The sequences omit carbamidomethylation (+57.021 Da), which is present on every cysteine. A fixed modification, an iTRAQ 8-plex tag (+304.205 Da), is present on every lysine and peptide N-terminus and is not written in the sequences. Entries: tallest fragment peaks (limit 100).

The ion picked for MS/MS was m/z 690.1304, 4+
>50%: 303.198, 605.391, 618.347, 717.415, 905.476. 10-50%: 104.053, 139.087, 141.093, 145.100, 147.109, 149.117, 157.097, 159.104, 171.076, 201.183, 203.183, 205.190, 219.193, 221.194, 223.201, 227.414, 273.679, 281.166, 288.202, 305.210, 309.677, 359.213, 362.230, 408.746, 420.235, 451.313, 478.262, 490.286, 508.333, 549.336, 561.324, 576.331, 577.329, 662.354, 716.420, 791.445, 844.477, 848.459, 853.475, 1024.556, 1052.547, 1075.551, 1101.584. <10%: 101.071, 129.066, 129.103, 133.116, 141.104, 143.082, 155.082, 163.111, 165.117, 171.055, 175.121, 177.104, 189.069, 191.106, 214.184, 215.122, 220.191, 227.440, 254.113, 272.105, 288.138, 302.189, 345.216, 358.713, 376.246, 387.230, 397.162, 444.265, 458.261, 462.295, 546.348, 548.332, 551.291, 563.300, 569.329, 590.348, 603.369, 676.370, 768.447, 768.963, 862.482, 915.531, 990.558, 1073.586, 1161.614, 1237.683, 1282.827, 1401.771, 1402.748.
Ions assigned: [(101.07, "imm(Q)"), (104.05, "imm(M)"), (129.07, "int(AG)"), (129.10, "int(GV-CO)"), (143.08, "int(AA)"), (155.08, "int(PG)"), (157.10, "int(GV)"), (171.08, "int(P[+15.9949]G)"), (189.07, "int(MG)"), (288.14, "int(GVM)"), (303.20, "y_3(2+)"), (305.21, "whole tag"), (358.71, "y_4-H2O(2+)"), (359.21, "y_4-NH3(2+)"), (362.23, "b_1"), (387.23, "y_5-H2O(2+)"), (451.31, "y_1"), (458.26, "y_7-H2O(2+)"), (462.30, "a_2"), (490.29, "b_2"), (508.33, "y_2"), (546.35, "int(P[+15.9949]K)"), (561.32, "b_3"), (569.33, "y_12(3+)"), (590.35, "a_4"), (603.37, "int(GP[+15.9949]K)"), (605.39, "y_3"), (618.35, "b_4"), (716.42, "y_4-H2O"), (717.42, "b_5"), (768.45, "y_10(2+)"), (791.45, "y_5"), (844.48, "y_6-H2O"), (848.46, "b_6"), (853.48, "y_12(2+)"), (862.48, "y_6"), (905.48, "b_7"), (915.53, "y_7-H2O"), (990.56, "y_8"), (1052.55, "b_8")]
Ranked matches:
1. GQAGVMGFP[+15.9949]GP[+15.9949]KGAAGEPGK	0.75
Precursor neutral mass: 2756.492 Da

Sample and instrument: Species sampled: Capra hircus. Recorded for this sample: strain: Anhui white goat; material: ovary; itraq mix: prepubertal and pubertal ovaries. Protease for the digest: trypsin. Which instrument? Q Exactive HF.